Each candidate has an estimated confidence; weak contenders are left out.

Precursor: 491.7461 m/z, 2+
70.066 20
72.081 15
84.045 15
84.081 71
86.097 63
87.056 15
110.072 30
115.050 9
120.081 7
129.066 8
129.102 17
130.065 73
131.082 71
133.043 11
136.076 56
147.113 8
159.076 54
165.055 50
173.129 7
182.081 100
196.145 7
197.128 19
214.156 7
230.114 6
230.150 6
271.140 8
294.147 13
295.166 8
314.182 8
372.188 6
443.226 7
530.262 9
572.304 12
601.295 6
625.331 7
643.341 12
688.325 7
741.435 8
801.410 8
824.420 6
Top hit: SAAK[GG]ESLY
Estimated confidence: 99%
Modified residues: a diglycine remnant of ubiquitin on K4; Calculated monoisotopic mass: 981.4767 Da; Mass error: +0.9 ppm; Share of listed intensity explained: 50%; Taxon: Mus musculus; Observed mass: 981.478 Da; Residues whose order the peaks leave open: S1-A2, K4-E5
What each peak is: 182.081 = y1; 131.082 = a2; 86.097 = imm(L/I); 136.076 = imm(Y); 159.076 = b2; 84.045 = imm(E-H2O); 572.304 = int(K[GG]ESL); 801.410 = b7; 314.182 = int(AK[GG]); 295.166 = y2; 443.226 = int(AK[GG]E); 688.325 = b6; 230.114 = b3; 372.188 = int(K[GG]E); 601.295 = b5; 824.420 = y6

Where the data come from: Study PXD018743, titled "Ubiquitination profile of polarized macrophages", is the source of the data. The sample derives from Mus musculus. Sample details: material: macrophages; treatment: lipopolysaccharide; extract: K-ε-GG ubiquitin remnant peptide enrichment. Proteins were subjected to digestion with trypsin. Acquired on Q Exactive with HCD.